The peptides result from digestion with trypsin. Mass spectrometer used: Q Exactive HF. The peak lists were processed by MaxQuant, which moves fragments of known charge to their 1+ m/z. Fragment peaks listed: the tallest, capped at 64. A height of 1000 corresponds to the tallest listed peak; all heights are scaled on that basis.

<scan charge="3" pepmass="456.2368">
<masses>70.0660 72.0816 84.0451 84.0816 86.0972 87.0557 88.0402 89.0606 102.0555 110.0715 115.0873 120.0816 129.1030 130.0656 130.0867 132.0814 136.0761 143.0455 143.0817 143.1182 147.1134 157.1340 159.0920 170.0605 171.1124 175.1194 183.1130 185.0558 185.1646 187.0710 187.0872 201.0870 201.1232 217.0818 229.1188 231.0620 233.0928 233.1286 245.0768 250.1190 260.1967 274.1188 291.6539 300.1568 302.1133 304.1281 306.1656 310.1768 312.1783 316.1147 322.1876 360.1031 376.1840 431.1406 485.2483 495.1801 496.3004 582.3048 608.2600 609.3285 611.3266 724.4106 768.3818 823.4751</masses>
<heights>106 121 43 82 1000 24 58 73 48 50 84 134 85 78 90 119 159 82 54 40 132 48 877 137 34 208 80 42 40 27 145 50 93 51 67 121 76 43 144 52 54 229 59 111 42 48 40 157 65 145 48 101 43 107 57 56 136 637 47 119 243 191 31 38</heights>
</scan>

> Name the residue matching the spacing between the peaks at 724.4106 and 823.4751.
Between the peaks lies a gap of 99.0645, matching valine (V), for which the residue mass is 99.0684.

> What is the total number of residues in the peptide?
12 residues long.

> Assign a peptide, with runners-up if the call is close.
LDDEAVIDALHR, 0.99

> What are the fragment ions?
imm. L/I at 86.0972, y5 at 611.3266, y1 at 175.1194, y6 at 724.4106, internal DEA at 316.1147, y4 at 496.3004, imm. V at 72.0816, internal EAV at 300.1568, internal DDEA at 431.1406, internal DDE at 360.1031, a2 at 201.1232, b2 at 229.1188, y2 at 312.1783, imm. D at 88.0402, imm. H at 110.0715, imm. E at 102.0555, internal ALH at 322.1876, imm. E-H2O at 84.0451, y5++ at 306.1656, y7 at 823.4751